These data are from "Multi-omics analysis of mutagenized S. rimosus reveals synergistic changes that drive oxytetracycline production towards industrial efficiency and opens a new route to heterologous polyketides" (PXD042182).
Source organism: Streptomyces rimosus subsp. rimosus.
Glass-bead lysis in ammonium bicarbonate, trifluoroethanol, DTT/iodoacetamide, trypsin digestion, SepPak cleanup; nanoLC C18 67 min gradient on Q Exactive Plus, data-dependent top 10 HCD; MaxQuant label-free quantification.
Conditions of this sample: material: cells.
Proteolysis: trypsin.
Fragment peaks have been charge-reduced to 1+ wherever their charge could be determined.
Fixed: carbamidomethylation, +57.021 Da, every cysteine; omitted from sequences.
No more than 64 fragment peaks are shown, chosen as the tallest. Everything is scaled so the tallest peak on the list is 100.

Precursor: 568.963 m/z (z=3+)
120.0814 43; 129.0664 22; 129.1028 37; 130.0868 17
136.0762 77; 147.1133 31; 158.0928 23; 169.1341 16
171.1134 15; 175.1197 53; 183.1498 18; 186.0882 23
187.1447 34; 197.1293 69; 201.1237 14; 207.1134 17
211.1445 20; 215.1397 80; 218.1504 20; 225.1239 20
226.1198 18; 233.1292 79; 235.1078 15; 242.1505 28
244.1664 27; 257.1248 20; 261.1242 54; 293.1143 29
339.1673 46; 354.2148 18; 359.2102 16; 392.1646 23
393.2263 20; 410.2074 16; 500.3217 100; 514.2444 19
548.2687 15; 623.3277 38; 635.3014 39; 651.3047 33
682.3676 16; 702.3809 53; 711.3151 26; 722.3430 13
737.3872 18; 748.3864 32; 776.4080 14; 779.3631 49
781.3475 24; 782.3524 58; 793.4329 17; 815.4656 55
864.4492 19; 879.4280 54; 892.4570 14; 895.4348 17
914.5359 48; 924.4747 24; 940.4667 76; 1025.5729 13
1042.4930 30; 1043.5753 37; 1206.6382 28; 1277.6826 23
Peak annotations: 147.1133 y1; 500.3217 y4; 702.3809 y6; 815.4656 y7; 914.5359 y8; 1043.5753 y9; 1206.6382 y10; 1277.6826 y11; 129.1028 y1-18; 130.0868 y1-17; 242.1505 y4-17^2; 1025.5729 y9-18; 225.1239 b2-18; 339.1673 b3-18; 410.2074 b4-18; 215.1397 a2; 257.1248 int(NAA); 354.2148 int(PQK); 136.0762 Imm-Y
ID: EINAAYEVLSDPQKK, probability 0.99
Formula: C75H121N19O26 | Monoisotopic mass: 1703.8730 Da | Matched intensity: 36% | Backbone bonds with an ion: 8 of 14 | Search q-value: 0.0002 | Species: Streptomyces rimosus | Observed mass: 1703.867 Da